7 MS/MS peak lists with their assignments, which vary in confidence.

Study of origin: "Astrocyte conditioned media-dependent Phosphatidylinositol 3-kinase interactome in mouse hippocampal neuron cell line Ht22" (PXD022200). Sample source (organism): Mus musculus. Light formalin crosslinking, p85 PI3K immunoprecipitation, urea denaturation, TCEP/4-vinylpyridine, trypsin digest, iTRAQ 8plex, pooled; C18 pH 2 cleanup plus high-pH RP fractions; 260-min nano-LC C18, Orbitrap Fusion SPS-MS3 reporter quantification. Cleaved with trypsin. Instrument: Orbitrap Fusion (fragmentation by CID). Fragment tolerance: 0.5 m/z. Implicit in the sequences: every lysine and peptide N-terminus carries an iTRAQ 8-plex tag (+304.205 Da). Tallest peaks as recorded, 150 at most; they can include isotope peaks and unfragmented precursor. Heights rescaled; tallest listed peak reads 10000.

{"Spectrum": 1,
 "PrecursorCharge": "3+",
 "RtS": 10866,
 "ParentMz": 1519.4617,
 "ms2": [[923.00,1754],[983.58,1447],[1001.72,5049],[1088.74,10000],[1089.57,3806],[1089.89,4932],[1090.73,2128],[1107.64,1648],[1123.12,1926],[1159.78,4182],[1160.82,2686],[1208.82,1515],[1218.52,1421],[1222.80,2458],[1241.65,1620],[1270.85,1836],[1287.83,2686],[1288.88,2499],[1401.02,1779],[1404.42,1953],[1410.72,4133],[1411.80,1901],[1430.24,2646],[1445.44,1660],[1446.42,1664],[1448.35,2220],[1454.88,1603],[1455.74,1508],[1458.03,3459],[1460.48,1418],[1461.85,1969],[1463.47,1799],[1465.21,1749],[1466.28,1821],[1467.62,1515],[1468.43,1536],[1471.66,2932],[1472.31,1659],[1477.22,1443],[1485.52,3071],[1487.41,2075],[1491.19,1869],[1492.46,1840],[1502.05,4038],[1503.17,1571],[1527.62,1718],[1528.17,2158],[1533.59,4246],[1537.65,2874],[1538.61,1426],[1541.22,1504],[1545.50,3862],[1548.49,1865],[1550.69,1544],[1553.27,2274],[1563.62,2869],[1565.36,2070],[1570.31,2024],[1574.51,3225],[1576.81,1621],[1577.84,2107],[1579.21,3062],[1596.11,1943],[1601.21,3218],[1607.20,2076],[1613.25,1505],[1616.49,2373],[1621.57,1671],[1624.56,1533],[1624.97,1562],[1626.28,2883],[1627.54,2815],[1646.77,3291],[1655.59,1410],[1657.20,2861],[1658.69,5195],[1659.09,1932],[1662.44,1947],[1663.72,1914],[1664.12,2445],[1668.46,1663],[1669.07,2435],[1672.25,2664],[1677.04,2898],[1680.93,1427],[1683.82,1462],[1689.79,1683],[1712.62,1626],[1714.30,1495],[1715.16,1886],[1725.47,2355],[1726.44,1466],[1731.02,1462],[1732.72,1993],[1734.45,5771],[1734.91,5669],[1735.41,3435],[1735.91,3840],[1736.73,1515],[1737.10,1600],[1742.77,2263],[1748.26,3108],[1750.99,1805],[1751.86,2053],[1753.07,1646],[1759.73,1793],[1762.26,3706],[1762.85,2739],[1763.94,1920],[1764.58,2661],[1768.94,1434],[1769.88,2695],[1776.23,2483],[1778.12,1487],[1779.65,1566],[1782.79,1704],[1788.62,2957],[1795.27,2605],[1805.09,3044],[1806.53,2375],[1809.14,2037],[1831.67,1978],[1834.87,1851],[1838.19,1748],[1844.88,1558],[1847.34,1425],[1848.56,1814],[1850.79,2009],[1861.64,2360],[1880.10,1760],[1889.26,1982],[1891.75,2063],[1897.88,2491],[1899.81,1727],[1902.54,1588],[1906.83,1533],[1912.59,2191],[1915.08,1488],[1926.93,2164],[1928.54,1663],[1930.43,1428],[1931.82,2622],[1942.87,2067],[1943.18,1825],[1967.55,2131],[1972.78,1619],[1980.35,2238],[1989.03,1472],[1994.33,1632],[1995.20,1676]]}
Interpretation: SLLSTGDEN(+0.98)STPGDAFGEMVTSPLTQLTLQASPLQIVK as its M+1 isotope, 40%; SLLSTGDEN(+0.98)STPGDAFGEMVTSPLTQ(+0.98)LTLQASPLQIVK, 40%; something unlisted, 20%
Marked peaks for the first candidate:
  1088.74 y7
  1734.45 b31++
  1001.72 y6
  1159.78 y8
  1410.72 b11
  1502.05 y11
  1089.57 y7 iso1
  1160.82 y8 iso1
  1287.83 y9
  1288.88 y9 iso1
  1897.88 b16
  1411.80 b11 iso1
  1270.85 y9-NH3
  1107.64 b8
  1503.17 y11 iso1
  1778.12 b32++

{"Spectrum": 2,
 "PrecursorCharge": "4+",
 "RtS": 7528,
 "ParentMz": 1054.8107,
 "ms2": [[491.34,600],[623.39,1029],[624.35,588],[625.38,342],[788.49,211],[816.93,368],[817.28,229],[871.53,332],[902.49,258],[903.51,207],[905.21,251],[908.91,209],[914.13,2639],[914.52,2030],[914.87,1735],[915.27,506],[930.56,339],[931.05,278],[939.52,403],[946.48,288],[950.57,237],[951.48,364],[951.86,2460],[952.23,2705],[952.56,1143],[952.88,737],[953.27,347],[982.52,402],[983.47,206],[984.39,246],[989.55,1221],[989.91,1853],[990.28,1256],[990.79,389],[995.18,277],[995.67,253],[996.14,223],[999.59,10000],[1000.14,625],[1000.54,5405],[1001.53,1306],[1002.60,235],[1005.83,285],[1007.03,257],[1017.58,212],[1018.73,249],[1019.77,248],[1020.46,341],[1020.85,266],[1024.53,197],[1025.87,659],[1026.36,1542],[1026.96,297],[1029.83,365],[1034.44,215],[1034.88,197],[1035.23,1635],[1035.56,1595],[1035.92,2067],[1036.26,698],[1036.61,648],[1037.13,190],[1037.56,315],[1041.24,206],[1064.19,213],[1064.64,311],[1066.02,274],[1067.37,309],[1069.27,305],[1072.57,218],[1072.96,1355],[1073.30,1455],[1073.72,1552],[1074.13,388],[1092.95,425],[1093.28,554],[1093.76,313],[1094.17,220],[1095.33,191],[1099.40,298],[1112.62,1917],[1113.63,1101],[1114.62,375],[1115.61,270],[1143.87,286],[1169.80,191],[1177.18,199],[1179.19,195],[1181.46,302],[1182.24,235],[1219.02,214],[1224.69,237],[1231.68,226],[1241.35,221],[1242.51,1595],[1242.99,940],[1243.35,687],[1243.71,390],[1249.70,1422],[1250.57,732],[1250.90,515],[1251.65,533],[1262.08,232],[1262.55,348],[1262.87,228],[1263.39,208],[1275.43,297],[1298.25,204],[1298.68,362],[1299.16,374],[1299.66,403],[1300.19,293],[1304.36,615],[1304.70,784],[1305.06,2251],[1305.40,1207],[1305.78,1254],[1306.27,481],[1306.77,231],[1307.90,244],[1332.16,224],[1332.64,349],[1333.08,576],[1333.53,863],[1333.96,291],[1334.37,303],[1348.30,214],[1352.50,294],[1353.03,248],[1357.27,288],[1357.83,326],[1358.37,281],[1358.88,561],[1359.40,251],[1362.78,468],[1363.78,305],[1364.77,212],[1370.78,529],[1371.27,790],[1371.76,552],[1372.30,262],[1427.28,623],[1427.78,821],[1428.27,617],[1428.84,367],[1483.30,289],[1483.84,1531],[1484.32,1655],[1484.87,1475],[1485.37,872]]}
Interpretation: ADNKFNKEQQNAFYEILHLPNLNEEQR as its M+1 isotope, 80%; something unlisted, 20%
Marked peaks:
  999.59 y8
  952.23 b16+++
  914.52 b15+++
  1112.62 y9
  989.91 b17+++
  1035.56 b18+++
  1242.51 y25+++
  1483.84 b17++
  1073.30 b19+++
  1249.70 y10
  1305.40 b25+++
  1113.63 y9 iso1
  1250.57 y10 iso1
  491.34 b2
  1362.78 y11
  1363.78 y11 iso1
  902.49 y7
  788.49 y6

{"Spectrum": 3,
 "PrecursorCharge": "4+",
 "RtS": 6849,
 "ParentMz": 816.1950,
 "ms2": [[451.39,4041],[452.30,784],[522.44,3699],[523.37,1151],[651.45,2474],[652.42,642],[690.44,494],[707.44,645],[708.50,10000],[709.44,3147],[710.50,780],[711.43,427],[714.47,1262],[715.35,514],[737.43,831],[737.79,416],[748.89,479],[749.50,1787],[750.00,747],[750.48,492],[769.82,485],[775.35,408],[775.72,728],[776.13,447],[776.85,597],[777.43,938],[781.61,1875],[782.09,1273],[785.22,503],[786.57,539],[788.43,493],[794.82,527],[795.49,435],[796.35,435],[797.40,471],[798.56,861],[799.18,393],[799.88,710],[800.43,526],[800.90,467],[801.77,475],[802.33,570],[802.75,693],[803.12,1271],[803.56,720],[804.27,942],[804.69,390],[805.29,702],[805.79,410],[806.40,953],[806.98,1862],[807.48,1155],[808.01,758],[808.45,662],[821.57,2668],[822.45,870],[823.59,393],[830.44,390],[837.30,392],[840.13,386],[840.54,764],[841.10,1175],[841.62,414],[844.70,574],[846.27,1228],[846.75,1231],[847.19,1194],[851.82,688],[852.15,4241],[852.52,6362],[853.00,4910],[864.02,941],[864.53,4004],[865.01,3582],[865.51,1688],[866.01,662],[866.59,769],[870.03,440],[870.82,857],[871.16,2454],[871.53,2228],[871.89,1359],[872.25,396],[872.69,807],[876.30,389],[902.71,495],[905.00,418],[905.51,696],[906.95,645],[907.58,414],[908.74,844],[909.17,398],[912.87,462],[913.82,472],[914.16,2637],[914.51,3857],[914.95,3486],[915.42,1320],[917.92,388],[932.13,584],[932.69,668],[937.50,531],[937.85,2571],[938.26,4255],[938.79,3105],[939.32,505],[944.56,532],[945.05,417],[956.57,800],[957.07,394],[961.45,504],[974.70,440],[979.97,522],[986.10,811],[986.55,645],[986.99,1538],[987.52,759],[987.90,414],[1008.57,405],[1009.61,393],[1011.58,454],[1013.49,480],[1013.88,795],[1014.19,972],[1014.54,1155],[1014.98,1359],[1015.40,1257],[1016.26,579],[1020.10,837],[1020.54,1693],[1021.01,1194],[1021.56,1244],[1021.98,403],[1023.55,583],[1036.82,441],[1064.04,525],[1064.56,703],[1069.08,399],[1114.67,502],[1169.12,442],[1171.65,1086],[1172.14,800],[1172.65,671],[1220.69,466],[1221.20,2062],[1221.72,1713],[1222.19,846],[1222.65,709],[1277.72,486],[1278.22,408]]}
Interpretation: N(+0.98)GFIQSLKDDPSQSTNVLGEAK, 90%
Mods: deamidation on N1; Calculated monoisotopic mass: 3260.7657 Da; Error: -4.5 ppm; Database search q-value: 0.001; Protein match: Immunoglobulin G-binding protein A (spa, P38507); Location: 123-144; Protein's organism: Staphylococcus aureus
Marked peaks:
  708.50 y4
  451.39 y1
  864.53 b10++
  522.44 y2
  709.44 y4 iso1
  821.57 y5
  651.45 y3
  1221.20 b17++
  806.98 b9++
  749.50 b8++
  1020.54 b13++
  523.37 y2 iso1
  1171.65 b16++
  822.45 y5 iso1
  737.43 b4
  956.57 b12++
  452.30 y1 iso1
  803.56 y5-H2O
  652.42 y3 iso1

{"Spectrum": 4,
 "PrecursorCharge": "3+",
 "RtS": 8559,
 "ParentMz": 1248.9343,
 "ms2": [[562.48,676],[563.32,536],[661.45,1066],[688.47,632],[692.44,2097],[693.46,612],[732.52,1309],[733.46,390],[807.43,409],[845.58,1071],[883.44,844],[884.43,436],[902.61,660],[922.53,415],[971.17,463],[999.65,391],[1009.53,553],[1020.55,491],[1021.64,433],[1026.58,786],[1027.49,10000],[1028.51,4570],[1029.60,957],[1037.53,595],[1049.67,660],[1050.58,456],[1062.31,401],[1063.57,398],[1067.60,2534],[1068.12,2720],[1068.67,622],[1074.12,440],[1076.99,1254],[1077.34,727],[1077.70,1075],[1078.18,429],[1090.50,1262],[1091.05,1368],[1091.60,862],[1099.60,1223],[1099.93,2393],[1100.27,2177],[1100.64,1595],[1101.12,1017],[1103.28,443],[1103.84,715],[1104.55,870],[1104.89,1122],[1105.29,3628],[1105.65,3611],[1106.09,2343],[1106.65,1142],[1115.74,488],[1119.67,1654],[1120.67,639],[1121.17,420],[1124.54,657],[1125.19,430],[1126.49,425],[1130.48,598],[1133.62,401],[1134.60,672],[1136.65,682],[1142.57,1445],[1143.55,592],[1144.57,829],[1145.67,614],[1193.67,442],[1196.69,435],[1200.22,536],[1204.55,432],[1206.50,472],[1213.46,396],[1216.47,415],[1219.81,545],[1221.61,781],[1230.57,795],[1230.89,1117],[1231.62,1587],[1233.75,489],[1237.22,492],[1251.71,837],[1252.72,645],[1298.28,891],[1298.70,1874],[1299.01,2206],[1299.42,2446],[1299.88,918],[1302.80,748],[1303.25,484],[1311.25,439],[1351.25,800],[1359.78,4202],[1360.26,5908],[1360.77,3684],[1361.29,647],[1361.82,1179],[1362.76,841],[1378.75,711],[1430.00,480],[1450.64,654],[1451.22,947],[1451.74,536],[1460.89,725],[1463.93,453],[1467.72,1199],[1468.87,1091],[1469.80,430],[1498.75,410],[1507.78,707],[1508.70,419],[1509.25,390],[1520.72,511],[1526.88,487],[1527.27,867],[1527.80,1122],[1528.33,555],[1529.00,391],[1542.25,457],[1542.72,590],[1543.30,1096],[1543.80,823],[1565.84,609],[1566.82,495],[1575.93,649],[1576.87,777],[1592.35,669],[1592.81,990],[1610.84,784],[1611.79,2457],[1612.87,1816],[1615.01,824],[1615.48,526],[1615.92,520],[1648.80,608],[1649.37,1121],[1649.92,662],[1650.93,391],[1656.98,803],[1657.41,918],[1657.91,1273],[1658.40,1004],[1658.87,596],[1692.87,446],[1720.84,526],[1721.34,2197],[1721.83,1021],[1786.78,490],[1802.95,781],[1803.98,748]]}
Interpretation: GSLVALGFSDGQEARPEDIGWLN(+0.98)GYN(+0.98)ETTGER, 98%
Mods: deamidation on N23 and deamidation on N26; Calculated monoisotopic mass: 3743.7858 Da; Error: -1.3 ppm; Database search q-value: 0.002; Protein match: Phosphatidylinositol 3-kinase regulatory subunit alpha (Pik3r1, P26450); Location: 35-66; Protein's organism: Mus musculus
Marked peaks:
  1027.49 y9
  1028.51 y9 iso1
  1359.78 b23++
  1067.60 b18++
  1611.79 y14
  1721.34 b30++
  692.44 y6
  1612.87 y14 iso1
  1142.57 y10
  732.52 b5
  1090.50 y19++
  1099.60 y30+++
  845.58 b6
  661.45 b4
  1527.27 b26++
  1251.71 b10
  1136.65 b9
  562.48 b3
  902.61 b7
  1049.67 b8
  1450.64 y26++
  1252.72 b10 iso1
  693.46 y6 iso1
  1565.84 b13
  1648.80 y30++
  1143.55 y10 iso1
  1542.72 y28++
  1566.82 b13 iso1
  1233.75 b10-H2O
  1050.58 b8 iso1
  807.43 y7
  733.46 b5 iso1

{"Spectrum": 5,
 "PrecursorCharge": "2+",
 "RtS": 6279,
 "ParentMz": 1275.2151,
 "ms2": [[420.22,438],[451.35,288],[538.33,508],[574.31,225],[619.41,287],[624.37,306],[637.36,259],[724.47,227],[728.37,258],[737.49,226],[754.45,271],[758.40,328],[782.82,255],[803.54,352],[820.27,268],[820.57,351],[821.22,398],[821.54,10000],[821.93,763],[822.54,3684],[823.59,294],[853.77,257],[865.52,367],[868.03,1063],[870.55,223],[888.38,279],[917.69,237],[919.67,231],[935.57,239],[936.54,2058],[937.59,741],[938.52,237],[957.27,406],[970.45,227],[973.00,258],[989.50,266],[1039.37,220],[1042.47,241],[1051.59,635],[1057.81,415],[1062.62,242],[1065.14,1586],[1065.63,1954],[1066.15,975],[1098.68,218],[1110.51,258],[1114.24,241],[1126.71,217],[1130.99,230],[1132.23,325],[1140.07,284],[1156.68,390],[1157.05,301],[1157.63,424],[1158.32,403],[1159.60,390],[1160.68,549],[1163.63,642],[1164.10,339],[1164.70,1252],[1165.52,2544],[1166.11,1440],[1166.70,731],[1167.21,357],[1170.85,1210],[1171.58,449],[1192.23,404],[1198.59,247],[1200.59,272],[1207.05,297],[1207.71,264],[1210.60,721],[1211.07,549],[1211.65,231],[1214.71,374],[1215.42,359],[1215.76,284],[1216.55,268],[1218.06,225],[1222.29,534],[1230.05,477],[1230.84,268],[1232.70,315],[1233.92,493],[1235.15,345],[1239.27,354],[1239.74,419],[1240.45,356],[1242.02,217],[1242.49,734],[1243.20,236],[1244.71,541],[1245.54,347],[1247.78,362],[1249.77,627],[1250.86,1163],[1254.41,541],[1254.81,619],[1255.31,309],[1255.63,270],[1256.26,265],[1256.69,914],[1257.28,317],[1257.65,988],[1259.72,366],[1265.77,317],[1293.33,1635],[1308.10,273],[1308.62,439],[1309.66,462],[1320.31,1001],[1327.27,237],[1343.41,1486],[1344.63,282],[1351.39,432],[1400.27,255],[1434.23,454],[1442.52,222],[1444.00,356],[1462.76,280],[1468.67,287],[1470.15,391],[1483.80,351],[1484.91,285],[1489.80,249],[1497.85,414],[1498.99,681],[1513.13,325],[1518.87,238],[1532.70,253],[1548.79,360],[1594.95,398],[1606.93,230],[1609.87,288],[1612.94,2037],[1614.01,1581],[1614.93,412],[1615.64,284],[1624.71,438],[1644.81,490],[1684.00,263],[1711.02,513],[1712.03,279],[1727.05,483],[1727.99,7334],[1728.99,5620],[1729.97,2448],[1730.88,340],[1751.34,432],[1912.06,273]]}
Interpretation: N(+0.98)GFIQSLKDDPSVSK as its M+1 isotope, 90%
Mods: deamidation on N1; Calculated monoisotopic mass: 2547.4312 Da; Protein match: Immunoglobulin G-binding protein A (spa, P38507); Location: 297-311; Protein's organism: Staphylococcus aureus
Marked peaks:
  821.54 y5
  1727.99 b10
  1728.99 b10 iso1
  936.54 y6
  1612.94 b9
  1065.63 b7
  1065.14 y14++
  1614.01 b9 iso1
  937.59 y6 iso1
  1051.59 y7
  1711.02 b10-NH3
  538.33 y2
  420.22 b1
  1497.85 b8
  1594.95 b9-H2O
  865.52 b5
  803.54 y5-H2O
  1483.80 y8
  624.37 b3
  451.35 y1
  619.41 y3-H2O
  1484.91 y8 iso1
  1712.03 b10-NH3 iso1
  1912.06 b12
  1684.00 y10
  637.36 y3
  935.57 b6-NH3
  724.47 y4
  737.49 b4

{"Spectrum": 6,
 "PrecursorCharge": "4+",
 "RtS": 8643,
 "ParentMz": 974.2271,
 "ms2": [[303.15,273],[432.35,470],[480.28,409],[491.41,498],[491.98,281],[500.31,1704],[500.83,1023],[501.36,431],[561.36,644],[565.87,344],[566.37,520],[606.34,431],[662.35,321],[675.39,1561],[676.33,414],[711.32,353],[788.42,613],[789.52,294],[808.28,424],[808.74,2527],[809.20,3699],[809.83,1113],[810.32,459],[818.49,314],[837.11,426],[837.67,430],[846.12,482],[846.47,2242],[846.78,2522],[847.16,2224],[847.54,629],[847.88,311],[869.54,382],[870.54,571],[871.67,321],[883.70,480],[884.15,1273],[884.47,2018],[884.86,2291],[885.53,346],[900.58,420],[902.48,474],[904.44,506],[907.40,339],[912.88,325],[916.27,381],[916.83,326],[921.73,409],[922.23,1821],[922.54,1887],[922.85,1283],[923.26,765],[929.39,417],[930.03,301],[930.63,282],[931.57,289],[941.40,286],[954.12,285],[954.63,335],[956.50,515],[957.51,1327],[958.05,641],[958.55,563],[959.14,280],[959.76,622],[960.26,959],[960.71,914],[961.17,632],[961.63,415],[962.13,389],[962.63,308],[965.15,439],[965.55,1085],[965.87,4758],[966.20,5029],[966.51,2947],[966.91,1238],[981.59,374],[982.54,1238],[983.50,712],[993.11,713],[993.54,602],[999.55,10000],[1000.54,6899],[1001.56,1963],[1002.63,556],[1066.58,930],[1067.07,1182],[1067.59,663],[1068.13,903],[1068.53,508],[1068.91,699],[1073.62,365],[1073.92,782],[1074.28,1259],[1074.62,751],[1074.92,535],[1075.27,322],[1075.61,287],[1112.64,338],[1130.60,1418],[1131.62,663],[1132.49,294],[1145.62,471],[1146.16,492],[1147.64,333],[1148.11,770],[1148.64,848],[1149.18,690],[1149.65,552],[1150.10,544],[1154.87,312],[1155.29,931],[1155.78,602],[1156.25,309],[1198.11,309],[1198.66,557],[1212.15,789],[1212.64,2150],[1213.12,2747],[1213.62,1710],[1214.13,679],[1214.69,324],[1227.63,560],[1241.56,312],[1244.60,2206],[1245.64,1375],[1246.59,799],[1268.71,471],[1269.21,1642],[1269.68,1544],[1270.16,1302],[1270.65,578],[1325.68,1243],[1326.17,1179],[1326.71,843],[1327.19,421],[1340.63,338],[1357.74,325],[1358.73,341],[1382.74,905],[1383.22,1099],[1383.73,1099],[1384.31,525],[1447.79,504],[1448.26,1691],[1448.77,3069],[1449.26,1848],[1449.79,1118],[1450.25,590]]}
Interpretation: ADN(+0.98)NFN(+0.98)KEQQNAFYEILNMPNLNEEQR, 20%; ADN(+0.98)NFNKEQQN(+0.98)AFYEILNMPNLNEEQR, 15%; ADN(+0.98)N(+0.98)FNKEQQNAFYEILNMPNLNEEQR, 10%; ADN(+0.98)NFNKEQQ(+0.98)NAFYEILNMPNLNEEQR, 10%; something unlisted, 45%
Marked peaks for the first candidate:
  999.55 y8
  1000.54 y8 iso1
  1244.60 y10
  1212.64 b15++
  884.47 y7-H2O
  500.31 y8++
  1269.21 b16++
  675.39 y5
  1130.60 y9
  1245.64 y10 iso1
  957.51 b11++
  1325.68 b17++
  982.54 b6 or y8-NH3
  965.55 b6-NH3 or y21-H2O+++
  1066.58 b13++
  1382.74 b18++
  1131.62 y9 iso1
  561.36 y4
  788.42 y6
  491.41 b2
  902.48 y7
  432.35 y3
  606.34 b3
  676.33 y5 iso1
  1358.73 y11 iso1
  1357.74 y11
  789.52 y6 iso1
  303.15 y2

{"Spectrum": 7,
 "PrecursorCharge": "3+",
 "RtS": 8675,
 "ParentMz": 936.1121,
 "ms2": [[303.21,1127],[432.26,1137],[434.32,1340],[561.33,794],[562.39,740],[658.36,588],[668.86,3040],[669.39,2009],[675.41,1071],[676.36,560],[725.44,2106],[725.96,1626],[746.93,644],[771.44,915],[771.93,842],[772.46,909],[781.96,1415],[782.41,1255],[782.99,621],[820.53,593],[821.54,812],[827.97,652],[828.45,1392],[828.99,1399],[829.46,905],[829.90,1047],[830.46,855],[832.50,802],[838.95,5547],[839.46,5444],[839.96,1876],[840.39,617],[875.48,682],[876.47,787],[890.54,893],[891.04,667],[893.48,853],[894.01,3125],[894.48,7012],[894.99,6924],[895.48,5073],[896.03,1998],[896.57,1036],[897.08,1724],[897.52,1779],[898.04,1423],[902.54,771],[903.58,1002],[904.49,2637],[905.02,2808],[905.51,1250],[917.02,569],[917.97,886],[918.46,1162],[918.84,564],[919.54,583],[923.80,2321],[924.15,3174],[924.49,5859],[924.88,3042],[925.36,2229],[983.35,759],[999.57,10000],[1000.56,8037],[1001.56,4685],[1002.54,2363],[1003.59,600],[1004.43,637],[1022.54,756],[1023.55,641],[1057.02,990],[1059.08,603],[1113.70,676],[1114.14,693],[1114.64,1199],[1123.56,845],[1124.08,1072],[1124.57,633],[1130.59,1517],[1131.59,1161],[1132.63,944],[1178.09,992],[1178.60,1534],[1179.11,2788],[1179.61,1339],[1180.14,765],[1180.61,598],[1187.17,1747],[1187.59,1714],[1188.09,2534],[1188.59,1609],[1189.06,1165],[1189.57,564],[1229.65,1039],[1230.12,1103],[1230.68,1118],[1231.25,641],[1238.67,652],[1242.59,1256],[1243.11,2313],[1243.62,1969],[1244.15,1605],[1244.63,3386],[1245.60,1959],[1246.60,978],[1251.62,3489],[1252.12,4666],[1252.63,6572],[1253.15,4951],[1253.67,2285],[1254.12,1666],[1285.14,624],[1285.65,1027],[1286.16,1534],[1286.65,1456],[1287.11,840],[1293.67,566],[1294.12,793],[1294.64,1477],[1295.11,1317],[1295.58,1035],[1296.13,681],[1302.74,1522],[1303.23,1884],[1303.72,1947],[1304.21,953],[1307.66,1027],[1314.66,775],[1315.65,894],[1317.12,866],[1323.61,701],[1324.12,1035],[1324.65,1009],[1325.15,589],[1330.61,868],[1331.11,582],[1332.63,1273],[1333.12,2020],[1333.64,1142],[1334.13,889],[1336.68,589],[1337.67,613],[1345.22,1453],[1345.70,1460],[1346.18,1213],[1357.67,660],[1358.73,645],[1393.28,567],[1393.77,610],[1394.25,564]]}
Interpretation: EQQNAFYEILNMPNLNEEQR and a sodium ion in place of a proton (+21.982 Da), position not fixed by the fragments, 40%; something unlisted, 60%
Marked peaks:
  999.57 y8
  1000.56 y8 iso1
  1252.63 b18++
  838.95 b11++
  1244.63 y10
  904.49 b12++
  1188.09 b17++
  1245.60 y10 iso1
  1187.17 y19++
  1130.59 y9
  781.96 b10++
  434.32 b1
  1131.59 y9 iso1
  432.26 y3
  303.21 y2
  675.41 y5
  561.33 y4
  902.54 y7
  1022.54 b6
  875.48 b5
  1357.67 y11
  1358.73 y11 iso1
  1004.43 b6-H2O
  1337.67 b8 iso1
  1059.08 y17++
  1336.68 b8
  658.36 y5-NH3
  676.36 y5 iso1